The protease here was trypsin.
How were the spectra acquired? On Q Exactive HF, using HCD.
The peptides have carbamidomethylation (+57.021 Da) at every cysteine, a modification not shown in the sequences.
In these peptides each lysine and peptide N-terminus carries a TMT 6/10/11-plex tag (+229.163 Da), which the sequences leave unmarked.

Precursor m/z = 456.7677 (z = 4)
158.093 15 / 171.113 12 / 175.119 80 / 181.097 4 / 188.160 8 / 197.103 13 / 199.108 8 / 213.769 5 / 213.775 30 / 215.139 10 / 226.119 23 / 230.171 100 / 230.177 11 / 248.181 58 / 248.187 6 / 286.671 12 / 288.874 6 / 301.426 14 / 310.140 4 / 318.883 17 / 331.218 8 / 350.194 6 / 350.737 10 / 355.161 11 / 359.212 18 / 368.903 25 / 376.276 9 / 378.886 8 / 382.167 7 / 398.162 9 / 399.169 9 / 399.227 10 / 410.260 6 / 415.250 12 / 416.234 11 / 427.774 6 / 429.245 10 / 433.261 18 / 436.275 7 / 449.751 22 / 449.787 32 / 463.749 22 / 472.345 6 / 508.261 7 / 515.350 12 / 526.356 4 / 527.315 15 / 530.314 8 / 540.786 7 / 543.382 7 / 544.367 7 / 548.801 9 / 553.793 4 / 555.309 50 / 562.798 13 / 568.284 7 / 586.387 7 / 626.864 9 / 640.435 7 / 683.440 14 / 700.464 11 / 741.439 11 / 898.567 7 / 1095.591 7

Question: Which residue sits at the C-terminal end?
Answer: R, that is, arginine.

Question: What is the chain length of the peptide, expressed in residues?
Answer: The peptide has 12 residues.

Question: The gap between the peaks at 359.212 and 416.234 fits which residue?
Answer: Difference 57.022, in line with glycine (G) (residue mass 57.021).

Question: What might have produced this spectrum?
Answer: EGRPQEPTPAKR
Est. probability: 0.99

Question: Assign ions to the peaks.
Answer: 230.171 intact tag, 175.119 y1, 555.309 b3-NH3, 449.787 y6++, 463.749 b6++, 359.212 b1, 158.093 y1-NH3, 683.440 y4-NH3, 562.798 b8++, 515.350 y2-NH3, 286.671 b3++, 700.464 y4, 355.161 int(PQE), 416.234 b2, 399.227 b5++, 350.737 y4++, 626.864 y9++, 331.218 a1, 586.387 y3-NH3, 898.567 y6, 553.793 b8-H2O++, 526.356 int(PAK)

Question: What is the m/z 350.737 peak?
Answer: The annotation at m/z 350.737 is y4++, which stands for the last 4 residues (PAKR), charge 2+.

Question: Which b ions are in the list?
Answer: b1, b2, b3, b5, b6 and b8.